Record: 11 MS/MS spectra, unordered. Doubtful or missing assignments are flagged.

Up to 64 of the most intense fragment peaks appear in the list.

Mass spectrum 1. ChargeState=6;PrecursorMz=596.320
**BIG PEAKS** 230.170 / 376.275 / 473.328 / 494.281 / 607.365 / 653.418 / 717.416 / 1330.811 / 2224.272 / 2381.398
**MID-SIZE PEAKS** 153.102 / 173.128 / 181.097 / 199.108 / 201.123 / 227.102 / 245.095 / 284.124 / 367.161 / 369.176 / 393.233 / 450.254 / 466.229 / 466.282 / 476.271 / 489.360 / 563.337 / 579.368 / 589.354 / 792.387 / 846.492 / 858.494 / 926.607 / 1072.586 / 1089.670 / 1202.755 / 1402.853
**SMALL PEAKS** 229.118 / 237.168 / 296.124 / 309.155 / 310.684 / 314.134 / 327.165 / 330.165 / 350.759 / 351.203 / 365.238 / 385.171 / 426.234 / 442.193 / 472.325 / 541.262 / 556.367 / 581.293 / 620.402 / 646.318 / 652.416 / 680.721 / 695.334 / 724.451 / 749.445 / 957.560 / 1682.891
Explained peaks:
376.275  y1
473.328  y2
237.168  y2²⁺
310.684  y3²⁺
717.416  y4
393.233  b1
494.281  b2
607.365  b3
858.494  b6
957.560  b7
1072.586  b8
556.367  y3-CH4SO
653.418  y4-CH4SO
724.451  y5-CH4SO
476.271  b2-H2O
589.354  b3-H2O
365.238  a1
466.282  a2
579.368  a3
173.128  int. SL-CO
181.097  int. PT-H2O
199.108  int. PT
201.123  int. SL
227.102  int. PE
229.118  int. VE
245.095  int. PM(ox)
284.124  int. PEG
296.124  int. DPT-H2O
309.155  int. PTQ-H2O
314.134  int. DPT
327.165  int. PTQ
330.165  int. TVE
351.203  int. PPGV
369.176  int. PGVD
385.171  int. PEGT
426.234  int. PTQV
442.193  int. DPTQ
466.229  int. PPGVD
230.170  intact tag
ID: (tmt)-YTLPPGVDPTQVSSSLSPEGTLTVEAPM(ox)PK(tmt)
Reliability: 90%
Formula: C153[13C]8H260N34[15N]2O52S; Calculated mass: 3571.8737 Da; Bonds covered: 10 of 29; Source protein: Heat shock protein beta-1 (HSPB1, P04792); Location: 142-171; Neutral mass: 3571.876 Da; Stretches of unproven order: P4-G6, P9-A26

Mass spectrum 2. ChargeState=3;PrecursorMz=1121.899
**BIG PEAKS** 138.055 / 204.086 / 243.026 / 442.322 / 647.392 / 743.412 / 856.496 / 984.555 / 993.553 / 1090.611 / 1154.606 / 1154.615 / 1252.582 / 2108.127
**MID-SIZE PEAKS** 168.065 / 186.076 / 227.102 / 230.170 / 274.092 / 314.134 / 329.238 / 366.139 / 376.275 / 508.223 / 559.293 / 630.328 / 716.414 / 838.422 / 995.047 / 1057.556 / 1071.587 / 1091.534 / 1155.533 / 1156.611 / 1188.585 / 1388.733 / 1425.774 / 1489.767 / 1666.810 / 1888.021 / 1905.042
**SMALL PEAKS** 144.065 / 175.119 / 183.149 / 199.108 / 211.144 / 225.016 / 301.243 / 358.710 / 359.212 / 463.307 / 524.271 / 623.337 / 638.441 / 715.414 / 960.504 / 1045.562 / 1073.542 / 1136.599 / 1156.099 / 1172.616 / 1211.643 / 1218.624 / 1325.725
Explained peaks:
376.275  y1
463.307  y2
647.392  y4
1155.533  y8
1252.582  y9
1073.542  y18²⁺
359.212  b1
559.293  b3
630.328  b4
743.412  b5
856.496  b6
984.555  b7
1071.587  b8
1218.624  b9
1388.733  b11
1489.767  b12
716.414  y5-H3PO4
358.710  y5-H3PO4²⁺
960.504  y7-H3PO4
1057.556  y8-H3PO4
1091.534  y8-CH4SO
1154.606  y9-H3PO4
1188.585  y9-CH4SO
1211.643  b10-CH4SO
1425.774  b12-CH4SO
715.414  a5
314.134  int. PES
524.271  int. PESPI
623.337  int. PESPIV
230.170  intact tag
ID: (tmt)-EAEALLQSM(ox)GLTPESPIVPPPM(ox)S(ph)PSSK(tmt)
Reliability: 99%
Formula: C138[13C]8H242N31[15N]2O50PS2; Calculated mass: 3362.6796 Da; Bonds covered: 15 of 26; Source protein: Isoform 2B of Cytoplasmic dynein 1 intermediate chain 2 (DYNC1I2, Q13409-2); Location: 59-85; Neutral mass: 3362.675 Da; Stretches of unproven order: A2-E3, G10-L11, P13-V18, P20-S23, P24-S25

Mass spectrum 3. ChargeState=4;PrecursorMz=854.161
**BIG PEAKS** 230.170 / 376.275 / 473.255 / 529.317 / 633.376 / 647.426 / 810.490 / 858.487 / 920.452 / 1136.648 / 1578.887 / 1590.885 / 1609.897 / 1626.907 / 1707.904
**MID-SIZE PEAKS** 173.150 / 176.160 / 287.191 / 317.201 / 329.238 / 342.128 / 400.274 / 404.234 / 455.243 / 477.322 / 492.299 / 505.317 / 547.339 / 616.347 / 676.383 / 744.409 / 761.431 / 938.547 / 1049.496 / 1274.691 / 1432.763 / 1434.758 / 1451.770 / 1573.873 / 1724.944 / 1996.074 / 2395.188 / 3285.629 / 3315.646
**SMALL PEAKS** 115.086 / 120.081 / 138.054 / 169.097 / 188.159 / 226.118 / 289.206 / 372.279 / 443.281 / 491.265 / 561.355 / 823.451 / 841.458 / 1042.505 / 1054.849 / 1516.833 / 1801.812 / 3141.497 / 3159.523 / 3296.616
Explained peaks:
376.275  y1
505.317  y2
633.376  y3
761.431  y4
858.487  y5
1724.944  y13
1996.074  y15
287.191  b1
400.274  b2
529.317  b3
676.383  b4
920.452  b6
1049.496  b7
616.347  y3-NH3
744.409  y4-NH3
841.458  y5-NH3
1707.904  y13-NH3
372.279  a2
120.081  F immonium
230.170  intact tag
ID: (tmt)-GIEFEDES(ph)SDRDARPALETQPQQEK(tmt)
Reliability: 50%
Could also be: (tmt)-GIEFEDESS(ph)DRDARPALETQPQQEK(tmt) (40%); (tmt)-GIEFEDESSDRDARPALET(ph)QPQQEK(tmt) (5%)
Source protein: Soluble lamin-associated protein of 75 kDa (FAM169A, Q9Y6X4); Location: 391-415; Neutral mass: 3412.615 Da

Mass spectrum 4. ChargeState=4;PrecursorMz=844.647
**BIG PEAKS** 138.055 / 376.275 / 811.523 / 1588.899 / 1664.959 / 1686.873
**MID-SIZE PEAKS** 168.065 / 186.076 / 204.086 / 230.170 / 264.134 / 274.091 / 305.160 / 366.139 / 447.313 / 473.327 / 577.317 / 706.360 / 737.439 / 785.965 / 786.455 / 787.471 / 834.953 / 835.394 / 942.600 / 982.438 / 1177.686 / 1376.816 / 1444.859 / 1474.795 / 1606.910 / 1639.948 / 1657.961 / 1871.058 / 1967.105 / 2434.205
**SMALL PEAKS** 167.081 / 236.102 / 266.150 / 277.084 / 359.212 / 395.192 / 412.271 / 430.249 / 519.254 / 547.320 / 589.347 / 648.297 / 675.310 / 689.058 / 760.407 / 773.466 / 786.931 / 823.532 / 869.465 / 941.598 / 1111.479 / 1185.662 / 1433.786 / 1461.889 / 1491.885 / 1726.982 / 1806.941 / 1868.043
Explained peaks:
376.275  y1
447.313  y2
811.523  y6
1474.795  y12
834.953  y14²⁺
359.212  b1
430.249  b2
577.317  b3
706.360  b4
835.394  b5
982.438  b6
1111.479  b7
1376.816  y12-H3PO4
737.439  y13-H3PO4²⁺
785.965  y14-H3PO4²⁺
869.465  y15-H3PO4²⁺
230.170  intact tag
ID: (tmt)-EAFEEM(ox)EGTSPSS(ph)PPPSGVRS(ph)PPGLAK(tmt)
Reliability: 65%
Could also be: (tmt)-EAFEEM(ox)EGTSPSS(ph)PPPS(ph)GVRSPPGLAK(tmt) (15%); (tmt)-EAFEEM(ox)EGTS(ph)PSSPPPSGVRS(ph)PPGLAK(tmt) (10%)
Source protein: Tensin-1 (TNS1, Q9HBL0); Location: 1076-1102; Neutral mass: 3374.559 Da

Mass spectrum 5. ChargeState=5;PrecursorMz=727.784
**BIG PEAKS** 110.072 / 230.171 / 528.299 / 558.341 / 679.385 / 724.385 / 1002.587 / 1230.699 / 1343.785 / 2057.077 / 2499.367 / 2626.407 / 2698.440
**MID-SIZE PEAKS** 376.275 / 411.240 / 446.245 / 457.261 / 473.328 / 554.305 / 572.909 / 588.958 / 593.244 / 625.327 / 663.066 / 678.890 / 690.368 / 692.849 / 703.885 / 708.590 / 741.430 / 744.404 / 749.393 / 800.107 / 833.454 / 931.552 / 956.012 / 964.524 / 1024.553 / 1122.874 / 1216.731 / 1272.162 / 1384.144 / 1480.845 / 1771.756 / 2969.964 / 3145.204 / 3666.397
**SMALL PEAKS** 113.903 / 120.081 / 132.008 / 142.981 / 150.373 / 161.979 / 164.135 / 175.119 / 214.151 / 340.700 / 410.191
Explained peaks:
376.275  y1
473.328  y2
931.552  y7
1002.587  y8
558.341  y9²⁺
1230.699  y10
1343.785  y11
1480.845  y12
956.012  y16²⁺
833.454  y19³⁺
2698.440  y21
457.261  b3-H3PO4
528.299  b4-H3PO4
964.524  b15-H3PO4²⁺
2057.077  b16-H3PO4
724.385  prec-NH3⁵⁺
110.072  H immonium
230.171  intact tag
ID: (tmt)-SAS(ph)APTLAETEK(tmt)ETAEHLDLAGASSRPK(tmt)
Reliability: 45%
Could also be: (tmt)-S(ph)ASAPTLAETEK(tmt)ETAEHLDLAGASSRPK(tmt) (35%); (tmt)-SASAPTLAET(ph)EK(tmt)ETAEHLDLAGASSRPK(tmt) (15%)
Source protein: Isoform 2 of Liprin-beta-1 (PPFIBP1, Q86W92-2); Location: 532-559; Neutral mass: 3633.884 Da

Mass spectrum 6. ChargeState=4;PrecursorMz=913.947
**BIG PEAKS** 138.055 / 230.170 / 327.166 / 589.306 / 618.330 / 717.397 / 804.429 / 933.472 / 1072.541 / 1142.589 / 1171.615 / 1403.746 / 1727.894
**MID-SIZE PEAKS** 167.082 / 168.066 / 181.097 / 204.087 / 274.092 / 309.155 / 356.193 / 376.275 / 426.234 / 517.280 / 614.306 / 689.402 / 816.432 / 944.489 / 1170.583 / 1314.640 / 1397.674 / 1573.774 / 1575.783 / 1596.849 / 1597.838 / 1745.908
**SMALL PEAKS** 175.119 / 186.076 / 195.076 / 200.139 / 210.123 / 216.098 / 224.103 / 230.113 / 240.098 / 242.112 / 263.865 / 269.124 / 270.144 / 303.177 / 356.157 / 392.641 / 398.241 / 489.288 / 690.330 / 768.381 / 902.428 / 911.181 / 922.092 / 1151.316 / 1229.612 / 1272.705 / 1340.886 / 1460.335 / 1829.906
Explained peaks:
175.119  y1
303.177  y2
589.306  y5
816.432  y7
944.489  y8
1072.541  y9
1171.615  y10
1596.849  y14
517.280  b3
618.330  b4
717.397  b5
804.429  b6
933.472  b7
1170.583  b10-H3PO4
1314.640  b12-H3PO4
489.288  a3
689.402  a5
216.098  int. SQ
224.103  int. PGS-H2O
230.113  int. QT
242.112  int. PGS
309.155  int. PTQ-H2O
327.166  int. PTQ
356.193  int. VQQ
426.234  int. VPTQ
230.170  intact tag
ID: (tmt)-ASETVSEAS(ph)PGSTASQTGVPTQVVQQVQGTQQR
Reliability: 95%
Formula: C144[13C]4H248N44[15N]O60P; Calculated mass: 3651.7580 Da; Bonds covered: 13 of 32; Source protein: MHC class II regulatory factor RFX1 (RFX1, P22670); Location: 112-144; Neutral mass: 3651.759 Da; Stretches of unproven order: A1-E3, A8-V19, P20-V23, V27-Q28, G29-Q31

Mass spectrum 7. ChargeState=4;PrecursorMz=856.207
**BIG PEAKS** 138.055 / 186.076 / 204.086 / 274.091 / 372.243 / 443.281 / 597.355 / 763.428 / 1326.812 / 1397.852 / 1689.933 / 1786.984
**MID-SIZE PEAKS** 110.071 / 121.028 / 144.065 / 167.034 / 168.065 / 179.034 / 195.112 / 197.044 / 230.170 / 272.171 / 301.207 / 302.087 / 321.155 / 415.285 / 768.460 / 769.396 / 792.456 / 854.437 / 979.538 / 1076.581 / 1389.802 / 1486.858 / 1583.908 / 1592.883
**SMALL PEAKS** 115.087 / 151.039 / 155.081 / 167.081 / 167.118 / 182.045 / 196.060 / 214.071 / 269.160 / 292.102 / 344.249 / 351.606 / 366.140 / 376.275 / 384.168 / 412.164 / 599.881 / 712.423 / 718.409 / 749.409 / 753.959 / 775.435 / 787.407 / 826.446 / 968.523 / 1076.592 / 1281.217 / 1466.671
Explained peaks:
272.171  y2
599.881  b7²⁺
1326.812  b8
1397.852  b9
769.396  y7-H3PO4
979.538  y9-H3PO4
1076.592  y10-H3PO4
110.071  H immonium
230.170  intact tag
ID: (tmt)-VSK(tmt)PSQLQAHTPASQQTPPLPPYAS(ph)PR
Reliability: 85%
Formula: C144[13C]8H244N39[15N]2O46P; Calculated mass: 3420.7961 Da; Bonds covered: 4 of 26; Source protein: Paired amphipathic helix protein Sin3a (SIN3A, Q96ST3); Location: 250-276; Neutral mass: 3420.799 Da; Stretches of unproven order: V1-L7, H10-S25, P26-R27

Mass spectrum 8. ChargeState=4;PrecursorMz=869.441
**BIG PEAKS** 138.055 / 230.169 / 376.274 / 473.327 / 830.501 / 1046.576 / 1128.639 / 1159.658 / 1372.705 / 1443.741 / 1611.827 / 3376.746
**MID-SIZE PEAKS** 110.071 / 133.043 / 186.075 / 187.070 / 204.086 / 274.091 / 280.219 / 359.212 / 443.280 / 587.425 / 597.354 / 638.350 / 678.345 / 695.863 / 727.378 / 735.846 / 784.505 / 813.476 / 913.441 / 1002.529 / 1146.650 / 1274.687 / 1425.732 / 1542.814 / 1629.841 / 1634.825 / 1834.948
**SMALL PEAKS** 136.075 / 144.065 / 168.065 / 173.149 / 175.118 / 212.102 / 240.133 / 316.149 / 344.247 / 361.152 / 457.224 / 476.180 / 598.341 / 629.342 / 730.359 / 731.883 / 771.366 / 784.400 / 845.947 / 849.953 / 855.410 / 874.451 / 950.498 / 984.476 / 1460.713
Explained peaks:
175.118  y1
830.501  y5
1046.576  y7
1159.658  y8
1274.687  y9
1634.825  y12
1834.948  y14
587.425  b1
735.846  b8²⁺
771.366  b9²⁺
813.476  y5-NH3
784.505  b3-H3PO4
443.280  b4-H3PO4²⁺
1128.639  b6-H3PO4
629.342  b7-H3PO4²⁺
1372.705  b8-H3PO4
1443.741  b9-H3PO4
1542.814  b10-H3PO4
1629.841  b11-H3PO4
855.410  b11-H2O²⁺
187.070  int. DA
316.149  int. SLD
361.152  int. SLC(cam)
476.180  int. C(cam)SLD
133.043  C(cam) immonium
230.169  intact tag
ID: (tmt)-K(tmt)QS(ph)TQDEDAVSLC(cam)SLDISEPSNK(tmt)R
Reliability: 80%
Could also be: (tmt)-K(tmt)QST(ph)QDEDAVSLC(cam)SLDISEPSNK(tmt)R (15%)
Source protein: Isoform 2 of Rho guanine nucleotide exchange factor 3 (ARHGEF3, Q9NR81-2); Location: 47-70; Neutral mass: 3473.735 Da

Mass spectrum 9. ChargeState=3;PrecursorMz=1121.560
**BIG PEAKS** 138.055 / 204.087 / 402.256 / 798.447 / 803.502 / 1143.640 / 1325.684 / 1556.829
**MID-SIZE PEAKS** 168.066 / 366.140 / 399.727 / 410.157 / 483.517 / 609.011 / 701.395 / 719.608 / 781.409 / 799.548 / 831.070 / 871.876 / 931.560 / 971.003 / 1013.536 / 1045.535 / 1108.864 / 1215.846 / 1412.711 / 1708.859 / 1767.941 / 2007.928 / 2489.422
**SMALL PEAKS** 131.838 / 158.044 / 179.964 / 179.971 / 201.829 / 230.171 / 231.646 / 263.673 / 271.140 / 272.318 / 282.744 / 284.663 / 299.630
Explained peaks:
701.395  y7
798.447  y8
399.727  y8²⁺
1013.536  y10
1325.684  y13
1412.711  y14
1708.859  y17
803.502  b3
402.256  b3²⁺
931.560  b4
1143.640  b6
1556.829  b11-H3PO4
230.171  intact tag
ID: (tmt)-TK(tmt)DQPDGSSLS(ph)PAQSPSQSQPPAASSLR
Reliability: 55%
Could also be: (tmt)-TK(tmt)DQPDGS(ph)SLSPAQSPSQSQPPAASSLR (20%); (tmt)-TK(tmt)DQPDGSS(ph)LSPAQSPSQSQPPAASSLR (15%)
Source protein: Myosin phosphatase Rho-interacting protein (MPRIP, Q6WCQ1); Location: 210-237; Neutral mass: 3361.658 Da

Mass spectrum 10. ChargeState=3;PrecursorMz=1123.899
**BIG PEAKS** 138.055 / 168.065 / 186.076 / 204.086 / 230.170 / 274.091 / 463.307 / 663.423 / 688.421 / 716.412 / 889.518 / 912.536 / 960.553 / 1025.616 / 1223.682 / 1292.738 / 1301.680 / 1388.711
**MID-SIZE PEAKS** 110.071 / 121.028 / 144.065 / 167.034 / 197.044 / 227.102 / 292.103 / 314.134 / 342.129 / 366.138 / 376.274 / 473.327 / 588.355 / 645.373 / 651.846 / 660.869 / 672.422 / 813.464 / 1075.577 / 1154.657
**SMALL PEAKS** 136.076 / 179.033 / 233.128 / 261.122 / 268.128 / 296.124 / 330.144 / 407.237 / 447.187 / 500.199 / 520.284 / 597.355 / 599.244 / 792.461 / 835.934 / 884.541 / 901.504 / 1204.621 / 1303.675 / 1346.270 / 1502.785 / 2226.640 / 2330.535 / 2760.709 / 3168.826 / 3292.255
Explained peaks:
376.274  y1
463.307  y2
663.423  y4
792.461  y5
889.518  y6
960.553  y7
1075.577  y8
1204.621  y9
1301.680  y10
1388.711  y11
588.355  b4
645.373  b5
716.412  b6
813.464  b7
912.536  b8
1025.616  b9
1154.657  b10
1223.682  b11-H3PO4
688.421  a6
884.541  a8
227.102  int. PE
233.128  int. PY-CO
261.122  int. PY
296.124  int. SPE-H2O
314.134  int. SPE
342.129  int. PED
447.187  int. PYGE
136.076  Y immonium
230.170  intact tag
ID: (tmt)-SLGTGAPVIES(ph)PYGETISPEDAPESISK(tmt)
Reliability: 98%
Formula: C139[13C]8H236N31[15N]2O54P; Calculated mass: 3368.6682 Da; Bonds covered: 17 of 27; Source protein: Cleavage stimulation factor subunit 2 (CSTF2, P33240); Location: 103-130; Neutral mass: 3368.675 Da; Stretches of unproven order: S1-T4, S11-I17, S25-I26

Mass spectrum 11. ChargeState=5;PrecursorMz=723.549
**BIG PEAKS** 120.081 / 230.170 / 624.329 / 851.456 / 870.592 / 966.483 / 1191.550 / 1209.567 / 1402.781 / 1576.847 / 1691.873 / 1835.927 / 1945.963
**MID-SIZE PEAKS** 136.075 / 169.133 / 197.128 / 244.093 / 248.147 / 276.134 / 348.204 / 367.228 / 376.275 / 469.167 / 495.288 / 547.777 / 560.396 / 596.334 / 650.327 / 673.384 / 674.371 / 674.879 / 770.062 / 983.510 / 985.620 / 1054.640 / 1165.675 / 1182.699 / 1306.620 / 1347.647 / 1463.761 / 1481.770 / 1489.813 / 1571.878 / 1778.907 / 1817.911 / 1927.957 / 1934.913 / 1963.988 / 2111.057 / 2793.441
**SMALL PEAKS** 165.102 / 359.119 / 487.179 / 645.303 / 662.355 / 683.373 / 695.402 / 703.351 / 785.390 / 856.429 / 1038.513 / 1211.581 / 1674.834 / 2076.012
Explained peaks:
376.275  y1
870.592  y3
985.620  y4
1674.834  y10
645.303  y13³⁺
367.228  b1
495.288  b2
248.147  b2²⁺
624.329  b3
851.456  b5
966.483  b6
547.777  b7²⁺
1209.567  b8
1306.620  b9
703.351  b10²⁺
1054.640  y5-H3PO4
1182.699  y6-H3PO4
673.384  y7-H3PO4²⁺
1402.781  y8-H3PO4
1489.813  y9-H3PO4
785.390  y9-H2O²⁺
1576.847  y10-H3PO4
1691.873  y11-H3PO4
1778.907  y12-H3PO4
1835.927  y13-H3PO4
1963.988  y14-H3PO4
2111.057  y15-H3PO4
1191.550  b8-H2O
596.334  a3
169.133  int. PV-CO
197.128  int. PV
244.093  int. QD
276.134  int. FQ
359.119  int. DQD
487.179  int. QDQD
120.081  F immonium
136.075  Y immonium
230.170  intact tag
ID: (tmt)-HQEVQDQDPVFQGSDSSGYQS(ph)DHK(tmt)K(tmt)
Reliability: 99%
Formula: C143[13C]12H237N39[15N]3O55P; Calculated mass: 3612.7091 Da; Bonds covered: 14 of 24; Source protein: DNA-directed RNA polymerase I subunit RPA43 (POLR1F, Q3B726); Location: 284-308; Neutral mass: 3612.709 Da; Stretches of unproven order: V4-Q5, F11-Q12, G13-D15, S16-S21, H23-K24

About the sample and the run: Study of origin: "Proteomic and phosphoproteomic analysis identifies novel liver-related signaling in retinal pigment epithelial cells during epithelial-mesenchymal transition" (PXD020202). Organism: Homo sapiens. Digested with trypsin. MS/MS acquired on Q Exactive. Note that fragments of known charge are reported as if singly charged.